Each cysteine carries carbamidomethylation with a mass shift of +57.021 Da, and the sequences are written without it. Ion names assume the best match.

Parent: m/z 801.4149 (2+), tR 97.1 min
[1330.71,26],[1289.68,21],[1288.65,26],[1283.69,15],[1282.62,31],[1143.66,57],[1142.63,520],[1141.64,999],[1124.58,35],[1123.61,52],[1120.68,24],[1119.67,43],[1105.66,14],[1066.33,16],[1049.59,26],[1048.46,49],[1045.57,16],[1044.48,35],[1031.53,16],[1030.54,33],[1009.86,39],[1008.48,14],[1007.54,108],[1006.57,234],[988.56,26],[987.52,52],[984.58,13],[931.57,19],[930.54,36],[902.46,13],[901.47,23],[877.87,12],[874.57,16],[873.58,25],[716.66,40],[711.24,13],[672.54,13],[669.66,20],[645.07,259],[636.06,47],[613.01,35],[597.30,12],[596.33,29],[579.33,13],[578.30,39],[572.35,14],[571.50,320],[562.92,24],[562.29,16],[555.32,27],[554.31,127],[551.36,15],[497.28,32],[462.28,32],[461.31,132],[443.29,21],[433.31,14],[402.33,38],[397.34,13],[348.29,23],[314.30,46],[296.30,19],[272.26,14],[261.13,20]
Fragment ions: b3 (314.30), b4-H2O (443.29), b4 (461.31), b4 iso1 (462.28), y4 (497.28), y5 (554.31), y5 iso1 (555.32), y12^2+ (571.50), y13^2+ (645.07), b10 (901.47), b10 iso1 (902.46), y9 (930.54), y9 iso1 (931.57), y10 (987.52), y10 iso1 (988.56), b11-H2O (1030.54), b11-H2O iso1 (1031.53), y11 (1044.48), y11 iso1 (1045.57), b11 (1048.46), b11 iso1 (1049.59), y12-H2O (1123.61), y12 (1141.64), y12 iso1 (1142.63), y13 (1288.65), y13 iso1 (1289.68), b14 (1330.71)
Candidates, best first:
  SILM[Oxidation]PGGGTAFGPQPR (confidence 99%)
PTMs: oxidation on M4
Molecular formula: C70H112N20O21S
Monoisotopic mass: 1600.8032 Da
Precursor error: +7.5 ppm
Matched intensity: 72%
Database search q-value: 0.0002
Organism: Bdellovibrio bacteriovorus
Residues whose order the peaks leave open: S1-L3, G8-A10, P13-Q14, P15-R16

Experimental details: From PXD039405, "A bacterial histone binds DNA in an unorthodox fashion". Experimental condition: organism: Bdellovibrio bacteriovorus; material: cells; extract: sucrose gradient top fraction (soluble cytosolic proteins); method: LTQ Orbitrap Velos, CID, 120 min stepped gradient. Cleaved with trypsin. Fragmentation mode: CID. Fragment m/z values are accurate only to about 0.5.